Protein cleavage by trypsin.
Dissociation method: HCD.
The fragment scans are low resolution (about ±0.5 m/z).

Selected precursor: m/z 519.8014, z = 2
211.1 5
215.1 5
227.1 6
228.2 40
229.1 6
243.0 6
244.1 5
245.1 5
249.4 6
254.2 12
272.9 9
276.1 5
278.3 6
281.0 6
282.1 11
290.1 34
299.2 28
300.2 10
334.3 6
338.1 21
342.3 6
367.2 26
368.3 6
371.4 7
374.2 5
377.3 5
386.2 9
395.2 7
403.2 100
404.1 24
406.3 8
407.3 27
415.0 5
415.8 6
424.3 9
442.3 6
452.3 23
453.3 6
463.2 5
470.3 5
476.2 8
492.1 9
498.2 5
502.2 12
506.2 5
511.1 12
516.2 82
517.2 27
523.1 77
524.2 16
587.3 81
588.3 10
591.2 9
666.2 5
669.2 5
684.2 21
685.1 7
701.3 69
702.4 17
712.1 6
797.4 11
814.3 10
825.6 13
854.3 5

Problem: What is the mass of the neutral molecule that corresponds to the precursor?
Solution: Using (m/z − 1.00728) × 2, the mass is 1037.588 Da.

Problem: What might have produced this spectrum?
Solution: [Gln->pyro-Glu]-QILNALIDR (0.99)

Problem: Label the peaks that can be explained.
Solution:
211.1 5 ?
215.1 5 ?
227.1 6 ?
228.2 40 ?
229.1 6 ?
243.0 6 ?
244.1 5 ?
245.1 5 ?
249.4 6 ?
254.2 12 ?
272.9 9 ?
276.1 5 ?
278.3 6 ?
281.0 6 ?
282.1 11 ?
290.1 34 y2
299.2 28 ?
300.2 10 ?
334.3 6 ?
338.1 21 b3
342.3 6 ?
367.2 26 ?
368.3 6 ?
371.4 7 ?
374.2 5 ?
377.3 5 ?
386.2 9 y3-NH3
395.2 7 ?
403.2 100 y3
404.1 24 y3 13C
406.3 8 ?
407.3 27 ?
415.0 5 ?
415.8 6 ?
424.3 9 ?
442.3 6 ?
452.3 23 b4
453.3 6 b4 13C
463.2 5 ?
470.3 5 ?
476.2 8 ?
492.1 9 ?
498.2 5 y4-H2O
502.2 12 ?
506.2 5 b5-NH3
511.1 12 prec-H2O^2+
516.2 82 y4
517.2 27 y4 13C
523.1 77 b5
524.2 16 b5 13C
587.3 81 y5
588.3 10 y5 13C
591.2 9 ?
666.2 5 ?
669.2 5 ?
684.2 21 ?
685.1 7 ?
701.3 69 y6
702.4 17 y6 13C
712.1 6 ?
797.4 11 y7-NH3
814.3 10 y7
825.6 13 ?
854.3 5 ?